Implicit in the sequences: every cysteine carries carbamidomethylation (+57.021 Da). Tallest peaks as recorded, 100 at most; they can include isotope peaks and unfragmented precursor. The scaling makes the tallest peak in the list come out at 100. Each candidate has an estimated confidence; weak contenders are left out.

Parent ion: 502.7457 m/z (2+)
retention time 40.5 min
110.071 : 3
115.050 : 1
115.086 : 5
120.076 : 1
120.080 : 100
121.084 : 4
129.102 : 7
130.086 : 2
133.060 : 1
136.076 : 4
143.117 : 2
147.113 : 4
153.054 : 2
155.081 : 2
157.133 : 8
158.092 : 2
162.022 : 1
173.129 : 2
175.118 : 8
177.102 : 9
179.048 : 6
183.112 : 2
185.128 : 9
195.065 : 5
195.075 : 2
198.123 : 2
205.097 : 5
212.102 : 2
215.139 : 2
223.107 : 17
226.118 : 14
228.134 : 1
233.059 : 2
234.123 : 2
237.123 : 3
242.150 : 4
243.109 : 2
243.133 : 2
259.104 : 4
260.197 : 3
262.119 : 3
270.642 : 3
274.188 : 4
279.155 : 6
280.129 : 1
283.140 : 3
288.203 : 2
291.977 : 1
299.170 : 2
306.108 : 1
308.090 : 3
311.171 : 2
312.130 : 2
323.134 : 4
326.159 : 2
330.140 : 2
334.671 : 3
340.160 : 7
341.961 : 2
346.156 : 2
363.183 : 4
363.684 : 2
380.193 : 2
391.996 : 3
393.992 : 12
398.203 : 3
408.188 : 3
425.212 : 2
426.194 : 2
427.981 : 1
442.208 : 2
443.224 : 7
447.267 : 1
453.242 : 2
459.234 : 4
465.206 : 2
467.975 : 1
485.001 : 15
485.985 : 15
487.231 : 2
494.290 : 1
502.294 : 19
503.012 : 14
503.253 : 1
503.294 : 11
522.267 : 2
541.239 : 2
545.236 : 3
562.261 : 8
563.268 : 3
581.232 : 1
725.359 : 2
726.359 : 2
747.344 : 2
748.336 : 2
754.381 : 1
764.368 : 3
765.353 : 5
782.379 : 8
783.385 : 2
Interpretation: LAGSNPQGGFG (prob. 0.99)
PTMs: none
Share of listed intensity explained: 50%
Bond coverage: 6 of 10
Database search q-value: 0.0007
Fragment ions:
120.080 → imm F
223.107 → y2
226.118 → PQ internal
185.128 → b2
782.379 → b9
562.261 → y6
157.133 → a2
340.160 → NPQ internal
443.224 → b5
765.353 → b9-17
205.097 → y2-18
259.104 → GSN internal
121.084 → imm F M+1
242.150 → b3
283.140 → PQG internal
262.119 → y3-18
764.368 → b9-18
545.236 → y6-17
563.268 → y6 M+1
198.123 → PQ-28 internal
725.359 → b8
783.385 → b9 M+1
465.206 → y5
522.267 → b6-18
425.212 → b5-18
726.359 → b8 M+1
311.171 → b4-18
330.140 → AGSN internal
212.102 → NP internal
426.194 → b5-17
243.109 → QGG internal
487.231 → PQGGF internal
754.381 → a9
280.129 → y3
115.050 → GG internal

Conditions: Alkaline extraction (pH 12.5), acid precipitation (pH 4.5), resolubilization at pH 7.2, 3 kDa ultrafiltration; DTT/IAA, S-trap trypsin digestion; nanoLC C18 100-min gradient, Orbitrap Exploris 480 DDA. The sample: organism: Brassica napus; material: rapeseed protein isolate; extract: alkaline extraction, acid precipitation, soluble at pH 7.2, ultrafiltration 3 kDa. The sample was digested using trypsin. Note that the data were acquired on Orbitrap Exploris 480 with HCD fragmentation.